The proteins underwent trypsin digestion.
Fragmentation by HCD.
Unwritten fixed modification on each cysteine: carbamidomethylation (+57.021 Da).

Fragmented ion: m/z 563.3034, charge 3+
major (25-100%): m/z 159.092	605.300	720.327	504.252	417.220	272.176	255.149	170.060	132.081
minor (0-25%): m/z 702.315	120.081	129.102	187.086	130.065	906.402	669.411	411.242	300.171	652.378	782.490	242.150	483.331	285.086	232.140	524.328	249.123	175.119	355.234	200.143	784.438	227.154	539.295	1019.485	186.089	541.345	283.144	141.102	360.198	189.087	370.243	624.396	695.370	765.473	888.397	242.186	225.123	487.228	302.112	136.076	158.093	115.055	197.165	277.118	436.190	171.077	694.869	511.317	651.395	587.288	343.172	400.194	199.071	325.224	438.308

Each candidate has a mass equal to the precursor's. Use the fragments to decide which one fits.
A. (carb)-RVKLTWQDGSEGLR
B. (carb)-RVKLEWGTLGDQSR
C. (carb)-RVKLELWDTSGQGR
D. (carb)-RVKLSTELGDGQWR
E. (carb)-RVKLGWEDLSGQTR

C ((carb)-RVKLELWDTSGQGR). The counts of b and y ions that match are 2 for A, 4 for B, 11 for C, 2 for D and 2 for E.

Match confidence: 95%
Annotation:
175.119 y1
232.140 y2
360.198 y3
417.220 y4
504.252 y5
605.300 y6
720.327 y7
906.402 y8
1019.485 y9
669.411 b5
782.490 b6
158.093 y1-NH3
343.172 y3-NH3
400.194 y4-NH3
487.228 y5-NH3
587.288 y6-H2O
702.315 y7-H2O
888.397 y8-H2O
651.395 b5-H2O
652.378 b5-NH3
171.077 int TS-H2O
186.089 int GQ
189.087 int TS
242.186 int KL
272.176 int LW-CO
300.171 int LW
302.112 int WD
159.092 imm(W)